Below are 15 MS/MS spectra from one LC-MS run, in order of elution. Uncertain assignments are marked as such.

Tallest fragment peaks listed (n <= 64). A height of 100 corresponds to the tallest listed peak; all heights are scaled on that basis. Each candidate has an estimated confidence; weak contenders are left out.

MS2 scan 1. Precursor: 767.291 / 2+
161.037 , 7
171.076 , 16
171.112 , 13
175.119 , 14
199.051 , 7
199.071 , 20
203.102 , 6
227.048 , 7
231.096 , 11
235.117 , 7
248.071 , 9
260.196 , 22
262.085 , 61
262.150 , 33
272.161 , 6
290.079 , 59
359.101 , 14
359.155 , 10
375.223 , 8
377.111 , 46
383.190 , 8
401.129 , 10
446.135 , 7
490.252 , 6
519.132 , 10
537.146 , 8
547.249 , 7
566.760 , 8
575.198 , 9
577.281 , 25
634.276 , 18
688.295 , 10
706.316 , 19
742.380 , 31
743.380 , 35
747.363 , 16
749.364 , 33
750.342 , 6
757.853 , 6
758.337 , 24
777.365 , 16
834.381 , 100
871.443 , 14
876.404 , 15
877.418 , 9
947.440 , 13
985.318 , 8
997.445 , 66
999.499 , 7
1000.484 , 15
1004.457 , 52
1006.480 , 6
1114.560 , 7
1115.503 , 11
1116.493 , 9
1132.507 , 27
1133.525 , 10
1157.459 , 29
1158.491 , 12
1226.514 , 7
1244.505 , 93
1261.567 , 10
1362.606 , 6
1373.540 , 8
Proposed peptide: C[+57.0215]ESC[+57.0215]YGAESDDIK
Posterior probability: 0.99
Monoisotopic mass: 1532.5759 Da; Protein: Endoplasmic reticulum-Golgi intermediate compartment protein (Ergic3, G3HAQ9); Location: 142-154
Interpreted peaks: 260.196 y2+; 375.223 y3+; 490.252 y4+; 577.281 y5+; 706.316 y6+; 777.365 y7+; 834.381 y8+; 997.445 y9+; 1157.459 y10+; 1244.505 y11+; 1373.540 y12+; 290.079 b2+; 377.111 b3+; 537.146 b4+; 359.101 b3-H2O+; 519.132 b4-H2O+; 262.085 a2+; 248.071 int SC[+57.0215]
Probable second peptide in the scan: AVTEQGAELSNEER [z=2] - 171.112 b2+; 175.119 y1+; 272.161 b3+; 547.249 y4+; 634.276 y5+; 747.363 y6+; 876.404 y7+; 947.440 y8+; 1004.457 y9+; 1261.567 y11+; 1362.606 y12+

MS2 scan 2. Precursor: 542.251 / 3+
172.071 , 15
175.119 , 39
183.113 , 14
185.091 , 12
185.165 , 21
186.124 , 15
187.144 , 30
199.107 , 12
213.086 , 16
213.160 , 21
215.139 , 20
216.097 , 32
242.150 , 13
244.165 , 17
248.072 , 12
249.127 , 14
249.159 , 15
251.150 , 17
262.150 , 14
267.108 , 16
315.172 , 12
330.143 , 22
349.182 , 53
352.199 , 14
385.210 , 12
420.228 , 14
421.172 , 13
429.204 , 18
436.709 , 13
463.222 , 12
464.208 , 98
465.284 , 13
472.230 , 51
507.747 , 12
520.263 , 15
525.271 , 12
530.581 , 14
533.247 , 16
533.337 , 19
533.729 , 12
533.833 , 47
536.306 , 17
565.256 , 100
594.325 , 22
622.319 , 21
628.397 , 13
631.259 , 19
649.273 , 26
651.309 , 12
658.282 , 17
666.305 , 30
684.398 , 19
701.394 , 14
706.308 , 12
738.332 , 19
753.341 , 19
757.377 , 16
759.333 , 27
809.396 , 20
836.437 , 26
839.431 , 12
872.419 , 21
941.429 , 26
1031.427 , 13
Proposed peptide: ITIHEYDSTTDSSR
Posterior probability: 0.99
Monoisotopic mass: 1623.7376 Da
Interpreted peaks: 175.119 y1+; 262.150 y2+; 349.182 y3+; 464.208 y4+; 565.256 y5+; 666.305 y6+; 753.341 y7+; 1031.427 y9+; 649.273 y11++; 215.139 b2+; 465.284 b4+; 594.325 b5+; 757.377 b6+; 872.419 b7+; 436.709 b7++; 941.429 b8-H2O+; 187.144 a2+; 352.199 int TIH

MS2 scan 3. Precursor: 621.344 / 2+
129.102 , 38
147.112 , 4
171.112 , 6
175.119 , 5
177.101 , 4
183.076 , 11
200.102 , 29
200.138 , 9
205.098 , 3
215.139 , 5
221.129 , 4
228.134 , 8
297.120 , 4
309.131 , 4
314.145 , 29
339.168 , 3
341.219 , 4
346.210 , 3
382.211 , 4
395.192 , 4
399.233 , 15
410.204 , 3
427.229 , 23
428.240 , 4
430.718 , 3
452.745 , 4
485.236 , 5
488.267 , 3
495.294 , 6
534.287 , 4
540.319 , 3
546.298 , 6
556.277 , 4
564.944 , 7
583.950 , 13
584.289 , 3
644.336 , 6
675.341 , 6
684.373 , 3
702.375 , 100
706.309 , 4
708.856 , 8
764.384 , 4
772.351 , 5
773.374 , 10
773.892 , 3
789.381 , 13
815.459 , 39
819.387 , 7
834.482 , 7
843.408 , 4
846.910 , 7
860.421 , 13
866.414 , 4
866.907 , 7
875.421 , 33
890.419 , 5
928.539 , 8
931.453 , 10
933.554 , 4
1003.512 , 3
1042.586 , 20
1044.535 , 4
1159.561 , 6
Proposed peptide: NQALELERLR
Posterior probability: 0.60
Interpreted peaks: 175.119 y1+; 815.459 y6+; 928.539 y7+; 314.145 b3+; 427.229 b4+; 556.277 b5+; 534.287 b9++; 399.233 y6-H2O++; 297.120 b3-NH3+; 410.204 b4-NH3+

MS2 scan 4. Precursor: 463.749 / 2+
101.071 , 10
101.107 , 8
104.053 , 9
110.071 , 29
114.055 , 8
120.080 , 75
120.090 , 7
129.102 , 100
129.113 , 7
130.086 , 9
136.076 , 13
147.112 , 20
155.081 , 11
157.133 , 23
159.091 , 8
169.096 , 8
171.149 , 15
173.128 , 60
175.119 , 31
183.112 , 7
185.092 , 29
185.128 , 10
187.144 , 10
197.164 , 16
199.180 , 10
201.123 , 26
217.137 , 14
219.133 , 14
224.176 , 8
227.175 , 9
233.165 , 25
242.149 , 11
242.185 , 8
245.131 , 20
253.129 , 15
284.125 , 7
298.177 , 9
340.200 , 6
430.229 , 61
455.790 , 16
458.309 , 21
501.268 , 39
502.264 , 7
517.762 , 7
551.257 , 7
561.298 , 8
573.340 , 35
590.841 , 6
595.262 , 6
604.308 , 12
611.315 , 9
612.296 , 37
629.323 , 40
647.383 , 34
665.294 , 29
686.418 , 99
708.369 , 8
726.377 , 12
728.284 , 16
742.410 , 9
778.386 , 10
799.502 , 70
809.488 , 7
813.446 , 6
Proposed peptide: [+42.0106]-AALQAPGEK
Posterior probability: 0.99
Monoisotopic mass: 925.4869 Da; Protein: UbiA prenyltransferase domain-containing protein 1 (Ubiad1, G3IEF0); Location: 2-10
Interpreted peaks: 147.112 y1+; 430.229 y4+; 501.268 y5+; 629.323 y6+; 742.410 y7+; 813.446 y8+; 114.055 b1+; 185.092 b2+; 298.177 b3+; 129.102 y1-H2O+; 130.086 y1-NH3+; 611.315 y6-H2O+; 612.296 y6-NH3+; 284.125 int PGE; 101.071 imm. Q; 101.107 imm. K

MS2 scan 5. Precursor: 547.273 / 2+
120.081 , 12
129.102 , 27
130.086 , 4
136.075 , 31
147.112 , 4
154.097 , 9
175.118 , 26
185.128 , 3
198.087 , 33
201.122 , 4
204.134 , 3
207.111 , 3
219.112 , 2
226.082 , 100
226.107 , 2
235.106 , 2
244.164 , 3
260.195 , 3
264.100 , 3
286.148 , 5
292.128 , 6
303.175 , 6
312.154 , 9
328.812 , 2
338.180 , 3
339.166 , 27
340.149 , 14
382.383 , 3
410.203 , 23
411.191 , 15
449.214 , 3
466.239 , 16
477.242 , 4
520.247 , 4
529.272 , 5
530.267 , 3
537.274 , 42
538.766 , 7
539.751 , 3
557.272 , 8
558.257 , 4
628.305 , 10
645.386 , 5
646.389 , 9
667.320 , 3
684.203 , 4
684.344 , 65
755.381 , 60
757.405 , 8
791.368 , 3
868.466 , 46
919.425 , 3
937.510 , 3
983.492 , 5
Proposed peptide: REAAEAYQR
Posterior probability: 0.99
Monoisotopic mass: 1092.5312 Da
Interpreted peaks: 175.118 y1+; 303.175 y2+; 466.239 y3+; 537.274 y4+; 286.148 b2+; 557.272 b5+; 628.305 b6+; 791.368 b7+; 919.425 b8+; 449.214 y3-NH3+; 520.247 y4-NH3+; 411.191 b4-NH3+; 529.272 a5+; 538.766 prec-NH3++; 136.075 imm. Y

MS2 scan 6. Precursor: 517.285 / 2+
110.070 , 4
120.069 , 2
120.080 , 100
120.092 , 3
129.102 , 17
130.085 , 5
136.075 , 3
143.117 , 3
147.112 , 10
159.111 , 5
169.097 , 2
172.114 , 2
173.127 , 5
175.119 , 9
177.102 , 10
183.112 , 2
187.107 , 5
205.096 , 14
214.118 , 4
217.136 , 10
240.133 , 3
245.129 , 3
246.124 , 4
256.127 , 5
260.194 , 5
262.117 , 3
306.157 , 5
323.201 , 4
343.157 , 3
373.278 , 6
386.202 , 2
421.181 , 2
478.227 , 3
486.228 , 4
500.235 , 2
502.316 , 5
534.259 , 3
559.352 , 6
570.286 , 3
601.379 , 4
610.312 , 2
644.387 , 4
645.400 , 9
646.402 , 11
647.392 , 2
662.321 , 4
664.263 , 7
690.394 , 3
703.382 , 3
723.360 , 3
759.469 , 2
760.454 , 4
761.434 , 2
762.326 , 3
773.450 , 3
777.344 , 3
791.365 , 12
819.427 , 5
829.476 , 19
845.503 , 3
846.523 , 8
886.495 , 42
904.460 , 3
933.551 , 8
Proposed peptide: FGGGNVELLK
Posterior probability: 0.99
Monoisotopic mass: 1032.5604 Da; Protein: Trifunctional enzyme subunit alpha, mitochondrial (Hadha, G3GXQ3); Location: 611-620
Interpreted peaks: 147.112 y1+; 260.194 y2+; 373.278 y3+; 502.316 y4+; 601.379 y5+; 829.476 y8+; 886.495 y9+; 205.096 b2+; 262.117 b3+; 129.102 y1-H2O+; 130.085 y1-NH3+; 177.102 a2+; 214.118 int NV; 343.157 int NVE; 120.080 imm. F

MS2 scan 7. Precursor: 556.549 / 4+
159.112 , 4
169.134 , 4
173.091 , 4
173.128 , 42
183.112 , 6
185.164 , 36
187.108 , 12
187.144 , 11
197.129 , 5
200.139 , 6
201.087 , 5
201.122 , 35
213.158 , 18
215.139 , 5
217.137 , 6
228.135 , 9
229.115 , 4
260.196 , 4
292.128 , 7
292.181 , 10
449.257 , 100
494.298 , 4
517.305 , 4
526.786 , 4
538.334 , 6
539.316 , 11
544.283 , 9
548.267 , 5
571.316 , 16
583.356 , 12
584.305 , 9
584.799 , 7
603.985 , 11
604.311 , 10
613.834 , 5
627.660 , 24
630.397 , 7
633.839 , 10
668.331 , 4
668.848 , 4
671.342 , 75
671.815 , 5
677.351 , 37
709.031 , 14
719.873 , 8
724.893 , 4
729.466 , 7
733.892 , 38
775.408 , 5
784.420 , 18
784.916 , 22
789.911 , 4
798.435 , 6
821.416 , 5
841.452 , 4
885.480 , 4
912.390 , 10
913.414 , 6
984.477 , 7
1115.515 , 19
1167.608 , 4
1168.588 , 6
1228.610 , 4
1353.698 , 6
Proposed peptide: DLLAEQQPHHLATSVPLTPR
Posterior probability: 0.60
Interpreted peaks: 583.356 y5+; 292.181 y5++; 841.452 y15++; 229.115 b2+; 1353.698 b12+; 677.351 b12++; 668.331 b12-H2O++; 668.848 b12-NH3++; 201.122 a2+

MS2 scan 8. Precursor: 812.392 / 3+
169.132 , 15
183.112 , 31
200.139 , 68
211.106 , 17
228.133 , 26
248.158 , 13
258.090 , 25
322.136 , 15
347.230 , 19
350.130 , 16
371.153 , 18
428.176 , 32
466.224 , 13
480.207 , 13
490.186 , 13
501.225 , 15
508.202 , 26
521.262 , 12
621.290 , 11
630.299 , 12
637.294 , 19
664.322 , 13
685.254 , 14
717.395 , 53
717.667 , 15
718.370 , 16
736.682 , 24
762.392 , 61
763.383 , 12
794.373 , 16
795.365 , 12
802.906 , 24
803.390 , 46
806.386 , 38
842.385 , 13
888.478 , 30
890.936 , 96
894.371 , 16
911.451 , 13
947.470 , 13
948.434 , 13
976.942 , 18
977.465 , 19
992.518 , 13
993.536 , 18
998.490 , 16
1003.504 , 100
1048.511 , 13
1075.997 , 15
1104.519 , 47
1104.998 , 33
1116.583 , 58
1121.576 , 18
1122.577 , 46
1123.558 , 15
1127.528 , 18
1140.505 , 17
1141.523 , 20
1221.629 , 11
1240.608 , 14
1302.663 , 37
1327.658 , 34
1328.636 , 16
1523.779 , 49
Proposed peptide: QVGPTGDPC[+57.0215]PVSLESGHPVSWTK
Posterior probability: 0.99
Monoisotopic mass: 2434.1587 Da; Protein: Methionine--tRNA ligase, mitochondrial (Mars2, G3HL10); Location: 178-200
Interpreted peaks: 248.158 y2+; 521.262 y4+; 717.395 y6+; 911.451 y8+; 998.490 y9+; 1127.528 y10+; 1240.608 y11+; 1327.658 y12+; 664.322 y12++; 1523.779 y14+; 762.392 y14++; 890.936 y16++; 948.434 y17++; 976.942 y18++; 1075.997 y20++; 717.667 y20+++; 1104.519 y21++; 736.682 y21+++; 228.133 b2+; 211.106 b2-NH3+; 466.224 b5-NH3+; 637.294 b7-H2O+; 894.371 b9-H2O+; 200.139 a2+; 806.386 prec-H2O+++; 371.153 int PTGD

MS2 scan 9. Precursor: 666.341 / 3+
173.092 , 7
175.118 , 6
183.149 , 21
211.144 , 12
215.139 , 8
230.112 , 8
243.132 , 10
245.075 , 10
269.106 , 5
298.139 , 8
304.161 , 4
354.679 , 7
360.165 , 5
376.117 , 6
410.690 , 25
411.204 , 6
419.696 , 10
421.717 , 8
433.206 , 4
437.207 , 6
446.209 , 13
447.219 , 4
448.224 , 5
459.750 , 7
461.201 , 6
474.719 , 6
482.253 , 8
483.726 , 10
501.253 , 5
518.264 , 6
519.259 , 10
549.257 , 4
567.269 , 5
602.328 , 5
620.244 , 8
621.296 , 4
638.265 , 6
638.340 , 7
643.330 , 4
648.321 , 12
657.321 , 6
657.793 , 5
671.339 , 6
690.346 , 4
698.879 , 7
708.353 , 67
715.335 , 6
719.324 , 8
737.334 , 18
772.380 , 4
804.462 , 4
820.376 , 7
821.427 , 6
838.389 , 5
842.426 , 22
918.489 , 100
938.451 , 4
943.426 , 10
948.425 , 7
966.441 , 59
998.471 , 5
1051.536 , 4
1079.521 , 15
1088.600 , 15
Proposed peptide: MHGGGPTVTAGLPLPEAYTK
Posterior probability: 0.99
Monoisotopic mass: 1996.0088 Da
Interpreted peaks: 482.253 y4+; 708.353 y6+; 354.679 y6++; 821.427 y7+; 918.489 y8+; 459.750 y8++; 1088.600 y10+; 269.106 b2+; 638.265 b7+; 737.334 b8+; 838.389 b9+; 419.696 b9++; 966.441 b11+; 483.726 b11++; 1079.521 b12+; 690.346 y6-H2O+; 719.324 b8-H2O+; 360.165 b8-H2O++; 820.376 b9-H2O+; 410.690 b9-H2O++; 446.209 b10-H2O++; 948.425 b11-H2O+; 474.719 b11-H2O++; 298.139 a3+; 938.451 a11+; 1051.536 a12+; 173.092 int TA; 183.149 int LP-CO; 211.144 int LP; 230.112 int TAG; 461.201 int PEAY; 671.339 int PLPEAY

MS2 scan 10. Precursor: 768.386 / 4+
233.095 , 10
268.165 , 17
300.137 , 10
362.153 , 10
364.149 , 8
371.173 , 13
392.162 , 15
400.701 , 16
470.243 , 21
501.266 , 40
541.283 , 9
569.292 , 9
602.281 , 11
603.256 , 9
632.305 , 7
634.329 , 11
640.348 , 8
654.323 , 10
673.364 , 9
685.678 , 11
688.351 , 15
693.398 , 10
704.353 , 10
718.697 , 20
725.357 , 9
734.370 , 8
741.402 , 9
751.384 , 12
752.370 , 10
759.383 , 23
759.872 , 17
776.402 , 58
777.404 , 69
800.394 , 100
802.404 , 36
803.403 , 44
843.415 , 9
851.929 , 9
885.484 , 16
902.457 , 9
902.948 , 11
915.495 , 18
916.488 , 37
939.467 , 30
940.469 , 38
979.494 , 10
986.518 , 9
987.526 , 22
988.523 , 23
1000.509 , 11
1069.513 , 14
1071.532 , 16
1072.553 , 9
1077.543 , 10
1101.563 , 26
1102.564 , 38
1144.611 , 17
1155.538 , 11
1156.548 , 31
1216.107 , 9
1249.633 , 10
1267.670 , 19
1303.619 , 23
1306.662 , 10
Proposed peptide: VPAMAVAPTSVHSSMVHTPVATVPAMPQEK
Posterior probability: 0.90
Monoisotopic mass: 3069.5450 Da
Interpreted peaks: 501.266 y4+; 632.305 y5+; 800.394 y7+; 400.701 y7++; 1000.509 y9+; 1267.670 y12+; 1216.107 y23++; 268.165 b3+; 470.243 b5+; 640.348 b7+; 851.929 b17++; 902.948 y17-H2O++; 1077.543 b22-H2O++; 300.137 int PAM; 371.173 int PAMA; 541.283 int PAMAVA

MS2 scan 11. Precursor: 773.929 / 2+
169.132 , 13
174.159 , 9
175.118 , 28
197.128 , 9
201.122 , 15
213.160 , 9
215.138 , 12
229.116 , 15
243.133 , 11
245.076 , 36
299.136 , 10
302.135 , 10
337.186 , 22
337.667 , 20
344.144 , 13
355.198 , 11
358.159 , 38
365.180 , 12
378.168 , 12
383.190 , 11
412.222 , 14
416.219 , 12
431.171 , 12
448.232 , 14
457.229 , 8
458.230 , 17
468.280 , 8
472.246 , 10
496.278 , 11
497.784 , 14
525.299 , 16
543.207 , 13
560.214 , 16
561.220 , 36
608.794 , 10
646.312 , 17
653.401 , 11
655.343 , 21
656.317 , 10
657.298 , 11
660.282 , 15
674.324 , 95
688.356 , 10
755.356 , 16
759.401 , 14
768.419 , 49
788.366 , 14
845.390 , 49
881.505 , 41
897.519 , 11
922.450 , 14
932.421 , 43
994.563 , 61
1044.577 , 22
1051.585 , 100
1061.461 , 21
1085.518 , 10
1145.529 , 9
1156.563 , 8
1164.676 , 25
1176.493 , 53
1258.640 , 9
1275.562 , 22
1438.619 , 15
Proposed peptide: EGPVLGPPPVASALSR
Posterior probability: 0.90
Monoisotopic mass: 1545.8515 Da
Interpreted peaks: 175.118 y1+; 897.519 y9+; 994.563 y10+; 497.784 y10++; 1051.585 y11+; 1164.676 y12+; 383.190 b4+; 496.278 b5+; 365.180 b4-H2O+; 355.198 a4+; 468.280 a5+
Probable second peptide in the scan: DLKPSNILYVDESGNPEC[+57.0215]LR [z=3] - 229.116 b2+; 448.232 y3+; 655.343 b6+; 674.324 y5+; 768.419 b7+; 788.366 y6+; 845.390 y7+; 881.505 b8+; 932.421 y8+; 1061.461 y9+; 1176.493 y10+; 1275.562 y11+; 1438.619 y12+

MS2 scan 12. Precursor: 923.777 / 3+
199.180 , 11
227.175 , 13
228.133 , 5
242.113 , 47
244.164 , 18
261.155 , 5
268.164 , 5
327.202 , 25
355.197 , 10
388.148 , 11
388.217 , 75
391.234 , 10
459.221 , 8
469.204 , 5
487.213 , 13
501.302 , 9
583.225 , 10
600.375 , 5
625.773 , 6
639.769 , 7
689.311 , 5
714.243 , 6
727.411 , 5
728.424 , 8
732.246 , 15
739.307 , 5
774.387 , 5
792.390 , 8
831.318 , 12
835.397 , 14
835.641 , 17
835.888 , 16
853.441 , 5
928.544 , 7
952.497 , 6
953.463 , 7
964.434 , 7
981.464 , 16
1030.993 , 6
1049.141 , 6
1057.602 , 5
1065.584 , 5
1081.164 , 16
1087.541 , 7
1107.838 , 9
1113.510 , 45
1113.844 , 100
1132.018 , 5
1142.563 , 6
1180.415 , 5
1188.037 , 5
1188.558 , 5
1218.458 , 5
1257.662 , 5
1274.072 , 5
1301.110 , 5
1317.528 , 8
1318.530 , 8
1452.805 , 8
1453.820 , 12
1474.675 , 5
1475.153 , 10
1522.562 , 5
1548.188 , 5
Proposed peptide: ANSDVPGDMTDDVPVAQETVQVIPGSK
Posterior probability: 0.90
Monoisotopic mass: 2768.3175 Da; Protein: Oxysterol-binding protein (Osbpl2, G3HGW3); Location: 338-364
Interpreted peaks: 388.217 y4+; 501.302 y5+; 600.375 y6+; 728.424 y7+; 928.544 y9+; 1057.602 y10+; 1452.805 y14+; 388.148 b4+; 487.213 b5+; 1218.458 b12+; 1317.528 b13+; 469.204 b5-H2O+; 459.221 a5+; 242.113 int PGS; 268.164 int PVA; 327.202 int VQV; 355.197 int IPGS; 1318.530 b13+ isotope; 1453.820 y14+ isotope

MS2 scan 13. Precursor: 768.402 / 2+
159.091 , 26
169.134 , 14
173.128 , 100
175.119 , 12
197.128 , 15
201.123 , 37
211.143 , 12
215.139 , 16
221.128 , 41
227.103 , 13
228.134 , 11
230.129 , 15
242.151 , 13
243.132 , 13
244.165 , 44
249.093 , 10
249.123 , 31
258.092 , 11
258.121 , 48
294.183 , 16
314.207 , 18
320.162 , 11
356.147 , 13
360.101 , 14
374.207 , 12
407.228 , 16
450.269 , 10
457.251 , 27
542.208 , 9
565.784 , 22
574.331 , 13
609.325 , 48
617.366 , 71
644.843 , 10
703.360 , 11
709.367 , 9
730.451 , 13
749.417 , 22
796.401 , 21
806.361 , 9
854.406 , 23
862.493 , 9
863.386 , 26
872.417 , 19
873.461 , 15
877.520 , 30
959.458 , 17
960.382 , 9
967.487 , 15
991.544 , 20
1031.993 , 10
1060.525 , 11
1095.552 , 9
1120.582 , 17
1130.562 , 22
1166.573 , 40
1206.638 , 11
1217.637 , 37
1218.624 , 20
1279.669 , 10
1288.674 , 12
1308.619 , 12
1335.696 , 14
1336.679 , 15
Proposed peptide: SIEDDVFIPLYPK
Posterior probability: 0.99
Monoisotopic mass: 1534.7919 Da; Protein: GC-rich sequence DNA-binding factor 2 isoform X1 (Gcfc2, A0A9J7GFZ5); Location: 612-624
Interpreted peaks: 244.165 y2+; 407.228 y3+; 617.366 y5+; 730.451 y6+; 877.520 y7+; 1206.638 y10+; 1335.696 y11+; 201.123 b2+; 806.361 b7+; 542.208 b5-H2O+; 173.128 a2+; 360.101 int EDD; 374.207 int PLY

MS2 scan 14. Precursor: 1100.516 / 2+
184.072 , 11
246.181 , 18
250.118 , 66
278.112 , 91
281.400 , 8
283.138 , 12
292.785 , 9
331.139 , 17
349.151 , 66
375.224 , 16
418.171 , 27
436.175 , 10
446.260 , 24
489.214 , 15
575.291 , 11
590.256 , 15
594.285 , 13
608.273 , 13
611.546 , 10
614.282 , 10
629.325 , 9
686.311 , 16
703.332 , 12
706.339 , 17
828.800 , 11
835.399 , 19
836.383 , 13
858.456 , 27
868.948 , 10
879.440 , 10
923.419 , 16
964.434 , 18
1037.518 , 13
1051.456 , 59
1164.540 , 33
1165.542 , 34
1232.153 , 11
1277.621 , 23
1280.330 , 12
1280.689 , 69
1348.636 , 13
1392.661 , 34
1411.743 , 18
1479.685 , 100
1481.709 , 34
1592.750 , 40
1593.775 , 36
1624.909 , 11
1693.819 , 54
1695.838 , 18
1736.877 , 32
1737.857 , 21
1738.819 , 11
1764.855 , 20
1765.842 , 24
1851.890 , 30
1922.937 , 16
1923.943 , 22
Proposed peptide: NYASATLSDLLSEEMEAEVK
Posterior probability: 0.99
Monoisotopic mass: 2199.0253 Da; Protein: Nucleolar protein 58 (Nop58, A0A8C2MFF6); Location: 216-235
Interpreted peaks: 246.181 y2+; 375.224 y3+; 446.260 y4+; 706.339 y6+; 835.399 y7+; 964.434 y8+; 1051.456 y9+; 1164.540 y10+; 1277.621 y11+; 1392.661 y12+; 1479.685 y13+; 1592.750 y14+; 1693.819 y15+; 1764.855 y16+; 1851.890 y17+; 1922.937 y18+; 278.112 b2+; 349.151 b3+; 436.175 b4+; 608.273 b6+; 923.419 b9+; 331.139 b3-H2O+; 418.171 b4-H2O+; 489.214 b5-H2O+; 590.256 b6-H2O+; 703.332 b7-H2O+; 1348.636 b13-NH3+; 250.118 a2+; 1165.542 y10+ isotope; 1923.943 y18+ isotope

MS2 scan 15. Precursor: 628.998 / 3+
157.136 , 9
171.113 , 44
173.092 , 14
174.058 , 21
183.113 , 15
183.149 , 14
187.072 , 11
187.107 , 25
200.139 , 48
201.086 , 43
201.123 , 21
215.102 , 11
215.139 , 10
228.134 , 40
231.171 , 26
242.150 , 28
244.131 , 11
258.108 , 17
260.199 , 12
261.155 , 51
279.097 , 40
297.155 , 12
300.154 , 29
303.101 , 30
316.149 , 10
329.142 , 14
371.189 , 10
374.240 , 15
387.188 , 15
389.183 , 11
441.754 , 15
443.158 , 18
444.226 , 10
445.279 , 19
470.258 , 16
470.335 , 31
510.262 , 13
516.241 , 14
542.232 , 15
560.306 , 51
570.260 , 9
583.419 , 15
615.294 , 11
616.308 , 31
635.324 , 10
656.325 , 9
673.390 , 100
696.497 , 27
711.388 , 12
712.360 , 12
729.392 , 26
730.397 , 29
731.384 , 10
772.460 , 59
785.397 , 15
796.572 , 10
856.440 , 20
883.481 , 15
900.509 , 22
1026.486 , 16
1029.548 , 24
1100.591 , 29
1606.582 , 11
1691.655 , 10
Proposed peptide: GLAEVSDIAEQVLDAINK
Posterior probability: 0.99
Monoisotopic mass: 1883.9840 Da; Protein: Carboxypeptidase (Scpep1, G3H1D5); Location: 226-243
Interpreted peaks: 261.155 y2+; 374.240 y3+; 445.279 y4+; 560.306 y5+; 673.390 y6+; 772.460 y7+; 900.509 y8+; 1029.548 y9+; 1100.591 y10+; 171.113 b2+; 242.150 b3+; 371.189 b4+; 470.258 b5+; 785.397 b8+; 856.440 b9+; 244.131 y2-NH3+; 883.481 y8-NH3+; 441.754 y8-H2O++; 300.154 int AEV; 316.149 int EVS; 329.142 int AEQ; 387.188 int AEVS

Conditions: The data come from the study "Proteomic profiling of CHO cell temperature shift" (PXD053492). The sample was obtained from Cricetulus griseus. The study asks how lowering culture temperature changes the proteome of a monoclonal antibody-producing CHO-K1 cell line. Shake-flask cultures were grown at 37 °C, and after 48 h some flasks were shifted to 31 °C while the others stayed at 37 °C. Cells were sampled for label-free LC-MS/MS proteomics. Conditions of this sample: strain: CHO-K1 (monoclonal antibody producing); material: cells; medium: SFM-II; treatment: temperature shift to 31 °C. The peptides result from digestion with trypsin. Instrument and fragmentation method: Orbitrap Eclipse, HCD.